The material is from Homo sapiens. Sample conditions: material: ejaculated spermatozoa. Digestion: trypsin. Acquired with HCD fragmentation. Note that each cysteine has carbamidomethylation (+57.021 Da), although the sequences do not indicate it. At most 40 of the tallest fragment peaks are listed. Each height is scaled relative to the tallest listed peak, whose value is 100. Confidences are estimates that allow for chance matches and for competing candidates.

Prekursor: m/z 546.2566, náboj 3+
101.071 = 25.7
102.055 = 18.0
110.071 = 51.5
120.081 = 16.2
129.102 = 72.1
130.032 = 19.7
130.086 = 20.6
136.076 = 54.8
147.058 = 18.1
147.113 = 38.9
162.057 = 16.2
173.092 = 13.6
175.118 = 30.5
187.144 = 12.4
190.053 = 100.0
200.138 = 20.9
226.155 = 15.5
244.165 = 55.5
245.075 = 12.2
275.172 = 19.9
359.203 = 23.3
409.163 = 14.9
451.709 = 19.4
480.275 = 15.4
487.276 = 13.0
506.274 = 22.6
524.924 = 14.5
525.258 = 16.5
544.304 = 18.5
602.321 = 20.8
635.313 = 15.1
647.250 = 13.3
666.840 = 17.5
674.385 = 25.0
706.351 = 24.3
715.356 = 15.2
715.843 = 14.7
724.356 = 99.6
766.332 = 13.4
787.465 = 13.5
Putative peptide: (+42.01)-M(+15.99)DETEWIHRHPK
Estimated confidence: confident
Also possible: nothing close
Modifications: acetylation on the N-terminus and oxidation on M1
Molecular formula: C71H105N21O22S
Theoretical neutral mass: 1635.7464 Da
Precursor mass error: +1.0 ppm
Cleavages seen: 8 of 11
Protein: Fascin-3 (FSCN3, Q9NQT6)
Residues: 1-12
Stretches of unproven order: T4-E5, H8-H10
Interpreted peaks: 102.055 imm. E, 110.071 imm. H, 129.102 y1-H2O, 130.086 y1-NH3, 147.113 y1, 162.057 a1, 190.053 b1, 226.155 y2-H2O, 244.165 y2, 245.075 internal DE, 487.276 y7(2+), 524.924 precursor-CH4SO(3+), 525.258 precursor-CH4SO(3+)+i, 602.321 y9(2+), 666.840 y10(2+), 674.385 y5, 715.356 y11-H2O(2+), 715.843 y11-NH3(2+), 724.356 y11(2+), 787.465 y6